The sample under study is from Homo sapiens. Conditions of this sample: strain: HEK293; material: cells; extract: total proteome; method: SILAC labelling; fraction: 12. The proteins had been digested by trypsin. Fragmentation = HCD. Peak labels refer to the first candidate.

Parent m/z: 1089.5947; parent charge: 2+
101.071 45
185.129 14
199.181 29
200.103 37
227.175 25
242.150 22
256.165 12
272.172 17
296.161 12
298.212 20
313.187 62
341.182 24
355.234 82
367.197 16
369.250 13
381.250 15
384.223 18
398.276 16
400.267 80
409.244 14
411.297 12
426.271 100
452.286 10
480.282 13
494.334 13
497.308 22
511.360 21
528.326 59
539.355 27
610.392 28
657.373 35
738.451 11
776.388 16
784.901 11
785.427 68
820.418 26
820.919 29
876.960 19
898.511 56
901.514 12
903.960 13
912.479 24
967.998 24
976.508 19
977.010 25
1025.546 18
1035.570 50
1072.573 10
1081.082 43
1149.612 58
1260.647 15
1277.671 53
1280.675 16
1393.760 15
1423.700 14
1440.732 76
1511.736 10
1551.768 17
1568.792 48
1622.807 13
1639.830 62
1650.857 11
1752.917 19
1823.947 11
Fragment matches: {"y3": 400.267, "y4": 528.326, "y5": 657.373, "y6": 785.427, "y7": 898.511, "y8": 1035.570, "y9": 1149.612, "y10": 1277.671, "y11": 1440.732, "y12": 1568.792, "y12^2": 784.901, "y13": 1639.830, "y13^2": 820.418, "y14": 1752.917, "y14^2": 876.960, "y15": 1823.947, "y15^2": 912.479, "y16^2": 976.508, "b2": 227.175, "b3": 355.234, "b4": 426.271, "b5": 539.355, "b6": 610.392, "b7": 738.451, "b8": 901.514, "b11": 1280.675, "b12": 1393.760, "b14": 1650.857, "y10-17": 1260.647, "y11-17": 1423.700, "y12-17": 1551.768, "y12-17^2": 776.388, "y13-17": 1622.807, "y15-17^2": 903.960, "y16-17^2": 967.998, "b4-17": 409.244, "a2": 199.181, "a4": 398.276, "a5": 511.360, "prec-17^2": 1081.082, "int AL": 185.129, "int QA": 200.103, "int LQ": 242.150, "int ALA": 256.165, "int LQA": 313.187, "int QALA": 384.223, "imm(Q)": 101.071, "y13^2 isotope": 820.919, "y16^2 isotope": 977.010}
Ranking:
* LLQALAQYQNHLQEQPRK 0.99
Chemical formula: C96H156N30O28
Monoisotopic mass: 2177.1705 Da
Mass error: +2.0 ppm
Explained intensity: 88%
Organism: Homo sapiens
Order taken from the database: P16-K18